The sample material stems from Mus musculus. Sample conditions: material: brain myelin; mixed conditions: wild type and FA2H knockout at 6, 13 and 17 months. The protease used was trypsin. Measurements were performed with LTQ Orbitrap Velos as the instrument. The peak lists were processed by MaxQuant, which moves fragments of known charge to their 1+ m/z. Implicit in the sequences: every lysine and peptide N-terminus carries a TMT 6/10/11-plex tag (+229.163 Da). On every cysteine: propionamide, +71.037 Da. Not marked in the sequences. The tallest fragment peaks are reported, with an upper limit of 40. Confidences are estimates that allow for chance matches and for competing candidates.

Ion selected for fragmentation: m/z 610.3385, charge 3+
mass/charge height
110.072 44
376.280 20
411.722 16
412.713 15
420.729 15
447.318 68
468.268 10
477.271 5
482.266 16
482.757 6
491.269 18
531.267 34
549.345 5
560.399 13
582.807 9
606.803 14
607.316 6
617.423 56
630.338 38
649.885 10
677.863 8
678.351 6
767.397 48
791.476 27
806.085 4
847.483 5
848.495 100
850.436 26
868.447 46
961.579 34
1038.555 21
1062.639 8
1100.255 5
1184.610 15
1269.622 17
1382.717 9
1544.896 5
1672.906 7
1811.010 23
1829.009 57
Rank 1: EGDVHTLGCGIAK
Certainty: 99%
Modified residues: only the fixed ones; Molecular formula: C73[13C]8H135N19[15N]2O24S; Theoretical neutral mass: 1827.9919 Da; Backbone bonds with an ion: 10 of 12; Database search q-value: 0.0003; Organism: Mus musculus; Precursor neutral mass: 1827.994 Da; Residues the ladder does not order: E1-D3
Ions assigned: 376.280 (y1); 447.318 (y2); 560.399 (y3); 617.423 (y4); 791.476 (y5); 848.495 (y6); 961.579 (y7); 1062.639 (y8); 649.885 (y10++); 531.267 (b3); 630.338 (b4); 767.397 (b5); 868.447 (b6); 491.269 (b7++); 1038.555 (b8); 606.803 (b9++); 1269.622 (b10); 1382.717 (b11); 850.436 (b6-H2O); 482.266 (b7-H2O++); 1829.009 (p); 110.072 (imm. H)